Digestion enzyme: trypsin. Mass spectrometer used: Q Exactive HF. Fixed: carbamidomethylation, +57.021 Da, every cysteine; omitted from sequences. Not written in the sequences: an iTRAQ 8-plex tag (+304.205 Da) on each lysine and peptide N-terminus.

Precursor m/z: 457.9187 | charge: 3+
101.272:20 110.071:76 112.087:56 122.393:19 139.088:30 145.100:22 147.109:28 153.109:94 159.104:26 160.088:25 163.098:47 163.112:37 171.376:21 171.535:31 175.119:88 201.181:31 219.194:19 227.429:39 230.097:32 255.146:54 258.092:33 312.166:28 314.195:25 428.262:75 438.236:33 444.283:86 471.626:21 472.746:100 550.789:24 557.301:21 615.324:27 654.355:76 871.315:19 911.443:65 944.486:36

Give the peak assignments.
472.746: b5²⁺, 175.119: y1, 654.355: y6, 428.262: y4, 911.443: y8, 112.087: immonium R-NH3, 255.146: y2-NH3, 944.486: b5, 312.166: y3-NH3, 550.789: b7²⁺, 557.301: y5

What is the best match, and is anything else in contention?
* RPCPEVGPR, probability 99%

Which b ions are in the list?
b5 and b7.